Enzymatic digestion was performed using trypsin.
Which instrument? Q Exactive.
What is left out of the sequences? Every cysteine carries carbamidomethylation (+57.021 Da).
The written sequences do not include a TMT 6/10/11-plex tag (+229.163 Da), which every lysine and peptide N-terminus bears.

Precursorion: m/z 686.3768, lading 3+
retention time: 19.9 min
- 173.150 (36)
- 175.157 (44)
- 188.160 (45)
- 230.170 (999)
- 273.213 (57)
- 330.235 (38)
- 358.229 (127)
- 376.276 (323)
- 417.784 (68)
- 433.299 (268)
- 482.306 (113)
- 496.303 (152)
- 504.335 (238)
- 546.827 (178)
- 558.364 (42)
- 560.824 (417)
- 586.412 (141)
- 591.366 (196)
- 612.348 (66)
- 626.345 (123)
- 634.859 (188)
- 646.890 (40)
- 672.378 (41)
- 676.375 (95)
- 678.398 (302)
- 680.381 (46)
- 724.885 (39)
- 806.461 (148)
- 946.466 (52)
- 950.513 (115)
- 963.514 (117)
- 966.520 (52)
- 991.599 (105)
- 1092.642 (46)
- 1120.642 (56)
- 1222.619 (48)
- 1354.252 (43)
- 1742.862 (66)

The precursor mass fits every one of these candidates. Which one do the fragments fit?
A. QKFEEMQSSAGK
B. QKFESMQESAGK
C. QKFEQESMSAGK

Answer: A
The matched b and y ions number 12 for A, 7 for B and 7 for C.

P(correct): 99%
Fragment ions:
ion	m/z
y1	376.276
y2	433.299
y3	504.335
y4	591.366
y5	678.398
y6	806.461
b1	358.229
b4	991.599
b4^2	496.303
b5	1120.642
b5^2	560.824
b6^2	626.345
b8-H2O^2	724.885
a1	330.235
a5	1092.642
parent-H2O^3	680.381
intact tag	230.170